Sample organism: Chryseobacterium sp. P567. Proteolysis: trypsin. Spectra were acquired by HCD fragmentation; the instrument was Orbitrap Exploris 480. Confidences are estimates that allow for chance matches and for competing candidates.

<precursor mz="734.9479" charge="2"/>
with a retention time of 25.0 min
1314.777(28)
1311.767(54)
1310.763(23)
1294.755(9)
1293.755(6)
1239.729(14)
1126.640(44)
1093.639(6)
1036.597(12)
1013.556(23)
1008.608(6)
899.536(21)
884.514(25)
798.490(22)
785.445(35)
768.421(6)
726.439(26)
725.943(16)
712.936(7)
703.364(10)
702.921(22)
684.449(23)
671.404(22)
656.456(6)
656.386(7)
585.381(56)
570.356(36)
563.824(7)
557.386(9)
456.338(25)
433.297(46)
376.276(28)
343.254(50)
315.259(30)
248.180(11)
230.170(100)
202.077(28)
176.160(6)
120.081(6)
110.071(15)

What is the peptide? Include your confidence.
[+229.1629]-ILEVNTHGK[+229.1629] (0.99)

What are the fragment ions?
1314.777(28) ?
1311.767(54) ?
1310.763(23) ?
1294.755(9) ?
1293.755(6) ?
1239.729(14) ?
1126.640(44) y(8)
1093.639(6) ?
1036.597(12) b(7)
1013.556(23) y(7)
1008.608(6) a(7)
899.536(21) b(6)
884.514(25) y(6)
798.490(22) b(5)
785.445(35) y(5)
768.421(6) y(5)-NH3
726.439(26) precursor-NH3++
725.943(16) precursor-H2O++
712.936(7) ?
703.364(10) ?
702.921(22) ?
684.449(23) b(4)
671.404(22) y(4)
656.456(6) a(4)
656.386(7) ?
585.381(56) b(3)
570.356(36) y(3)
563.824(7) y(8)++
557.386(9) a(3)
456.338(25) b(2)
433.297(46) y(2)
376.276(28) y(1)
343.254(50) b(1)
315.259(30) a(1)
248.180(11) ?
230.170(100) cleaved tag
202.077(28) ?
176.160(6) ?
120.081(6) ?
110.071(15) immonium H

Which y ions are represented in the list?
y1, y2, y3, y4, y5, y6, y7 and y8.

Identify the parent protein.
2-succinyl-5-enolpyruvyl-6-hydroxy-3-cyclohexene-1-carboxylate synthase (menD, A0A411DP98, Chryseobacterium indologenes), residues 534 to 542.

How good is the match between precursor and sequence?
The m/z should be 734.9480 in theory, so the error is -0.2 ppm.